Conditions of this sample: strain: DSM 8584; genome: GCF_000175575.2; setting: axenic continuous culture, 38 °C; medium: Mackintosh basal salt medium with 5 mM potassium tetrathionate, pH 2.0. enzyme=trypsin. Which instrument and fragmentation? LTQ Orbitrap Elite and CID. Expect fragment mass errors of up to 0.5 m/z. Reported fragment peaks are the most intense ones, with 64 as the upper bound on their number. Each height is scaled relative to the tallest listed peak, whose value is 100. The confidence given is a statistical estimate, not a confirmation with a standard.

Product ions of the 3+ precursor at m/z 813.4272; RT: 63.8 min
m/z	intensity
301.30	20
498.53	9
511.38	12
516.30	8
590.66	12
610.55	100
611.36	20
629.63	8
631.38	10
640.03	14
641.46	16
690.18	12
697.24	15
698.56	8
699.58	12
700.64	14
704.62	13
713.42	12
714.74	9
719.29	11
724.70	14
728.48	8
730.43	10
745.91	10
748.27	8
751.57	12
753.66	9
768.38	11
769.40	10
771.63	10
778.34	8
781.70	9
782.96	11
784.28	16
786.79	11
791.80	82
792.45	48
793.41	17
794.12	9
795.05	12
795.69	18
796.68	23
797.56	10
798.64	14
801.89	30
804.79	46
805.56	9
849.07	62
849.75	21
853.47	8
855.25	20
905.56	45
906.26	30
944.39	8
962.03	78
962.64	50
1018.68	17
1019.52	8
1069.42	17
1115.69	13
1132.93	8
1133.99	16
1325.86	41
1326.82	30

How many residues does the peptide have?
Residue count: 23.

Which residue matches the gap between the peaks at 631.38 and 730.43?
Observed 99.05, residue mass 99.07, matched to valine (V).

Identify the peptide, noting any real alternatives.
ATETLLIDSSEGIGHALVQEAQR
Probability: 99%

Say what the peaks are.
516.30 (b5); 631.38 (y5); 640.03 (y12++); 704.62 (y13++); 713.42 (y6-NH3 or y20+++); 730.43 (y6); 748.27 (y14++); 791.80 (y15++); 798.64 (b16++); 849.07 (y16++); 855.25 (b17++); 905.56 (y17++); 944.39 (b9); 962.03 (y18++); 1018.68 (y19++); 1069.42 (y20++); 1132.93 (b22++); 1133.99 (y21++)

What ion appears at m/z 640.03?
The identity of the m/z 640.03 peak is y12++: the last 12 residues (GIGHALVQEAQR), charge 2+.

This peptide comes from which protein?
Universal stress protein (BAE27_03635, A0A1E7Z2Y5), residues 87 to 109.

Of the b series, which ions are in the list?
b5, b9, b16, b17 and b22.